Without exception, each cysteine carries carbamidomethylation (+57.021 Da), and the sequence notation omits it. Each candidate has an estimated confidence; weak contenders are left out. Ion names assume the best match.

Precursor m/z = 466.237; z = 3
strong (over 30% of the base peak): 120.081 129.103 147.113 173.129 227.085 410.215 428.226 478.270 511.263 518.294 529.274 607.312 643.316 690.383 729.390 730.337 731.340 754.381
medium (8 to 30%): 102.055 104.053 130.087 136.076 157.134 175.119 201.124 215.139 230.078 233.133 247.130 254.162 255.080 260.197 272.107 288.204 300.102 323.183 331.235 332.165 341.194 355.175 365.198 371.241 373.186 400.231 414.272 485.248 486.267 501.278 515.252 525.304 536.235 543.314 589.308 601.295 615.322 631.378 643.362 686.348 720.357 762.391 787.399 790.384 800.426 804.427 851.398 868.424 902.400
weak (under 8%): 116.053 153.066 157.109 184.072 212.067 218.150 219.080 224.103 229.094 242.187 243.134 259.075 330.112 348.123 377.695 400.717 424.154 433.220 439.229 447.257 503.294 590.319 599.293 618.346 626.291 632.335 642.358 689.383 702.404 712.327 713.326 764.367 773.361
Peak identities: [(102.055, "imm E"), (104.053, "imm M"), (120.081, "imm F"), (129.103, "y1-H2O"), (130.087, "y1-NH3"), (147.113, "y1"), (242.187, "y2-H2O"), (254.162, "b2"), (260.197, "y2"), (323.183, "b3-H2O"), (330.112, "int. EM[+15.9949]A-H2O"), (331.235, "y3"), (332.165, "int. M[+15.9949]AL"), (341.194, "b3"), (348.123, "int. EM[+15.9949]A"), (377.695, "y6²⁺"), (400.231, "a4"), (410.215, "b4-H2O"), (414.272, "y4-CH4SO"), (424.154, "int. FEM[+15.9949]"), (428.226, "b4"), (478.270, "y4"), (501.278, "a5"), (511.263, "b5-H2O"), (529.274, "b5"), (543.314, "y5-CH4SO"), (589.308, "y5-H2O"), (590.319, "y5-H2O iso1"), (607.312, "y5"), (615.322, "a6"), (626.291, "b6-NH3"), (643.316, "b6"), (690.383, "y6-CH4SO"), (754.381, "y6"), (762.391, "a7"), (773.361, "b7-NH3"), (790.384, "b7"), (804.427, "y7-CH4SO"), (851.398, "y7-NH3"), (868.424, "y7"), (902.400, "b8-NH3")]
Top hit: RPSSTNFEM[+15.9949]ALK - 0.90
Elemental formula: C59H97N17O20S
Calculated monoisotopic mass: 1395.6816 Da

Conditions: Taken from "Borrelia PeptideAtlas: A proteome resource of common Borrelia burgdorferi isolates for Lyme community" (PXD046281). Sample source (organism): Borreliella burgdorferi. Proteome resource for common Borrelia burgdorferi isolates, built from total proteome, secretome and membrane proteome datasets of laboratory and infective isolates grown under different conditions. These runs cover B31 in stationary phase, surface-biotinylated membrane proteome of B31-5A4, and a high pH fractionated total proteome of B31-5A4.